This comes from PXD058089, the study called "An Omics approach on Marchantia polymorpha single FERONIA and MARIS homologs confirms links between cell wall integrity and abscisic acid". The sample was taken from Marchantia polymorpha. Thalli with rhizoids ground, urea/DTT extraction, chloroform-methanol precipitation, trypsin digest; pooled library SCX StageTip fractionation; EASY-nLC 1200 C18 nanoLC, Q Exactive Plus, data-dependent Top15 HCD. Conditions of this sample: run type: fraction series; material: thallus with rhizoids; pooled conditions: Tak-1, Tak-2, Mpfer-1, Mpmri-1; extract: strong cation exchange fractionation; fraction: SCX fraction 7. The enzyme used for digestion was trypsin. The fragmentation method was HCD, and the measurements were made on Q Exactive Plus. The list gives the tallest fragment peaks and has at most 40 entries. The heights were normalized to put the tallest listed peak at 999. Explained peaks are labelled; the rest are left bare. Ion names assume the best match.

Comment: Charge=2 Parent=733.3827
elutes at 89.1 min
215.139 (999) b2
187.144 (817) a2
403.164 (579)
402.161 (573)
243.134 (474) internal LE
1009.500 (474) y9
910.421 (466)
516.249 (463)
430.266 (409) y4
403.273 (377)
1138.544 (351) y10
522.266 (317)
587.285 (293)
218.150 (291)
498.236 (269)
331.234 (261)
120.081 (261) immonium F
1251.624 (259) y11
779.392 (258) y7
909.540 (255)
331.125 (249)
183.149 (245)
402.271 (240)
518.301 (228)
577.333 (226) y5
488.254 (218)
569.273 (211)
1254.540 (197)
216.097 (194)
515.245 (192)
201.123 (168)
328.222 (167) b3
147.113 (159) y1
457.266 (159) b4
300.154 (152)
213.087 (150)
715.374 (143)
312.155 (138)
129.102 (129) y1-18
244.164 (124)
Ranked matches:
- TLLEVMSDFPSVK [99%]
Modifications: none; Calculated mass: 1464.7534 Da; Explained intensity: 42%; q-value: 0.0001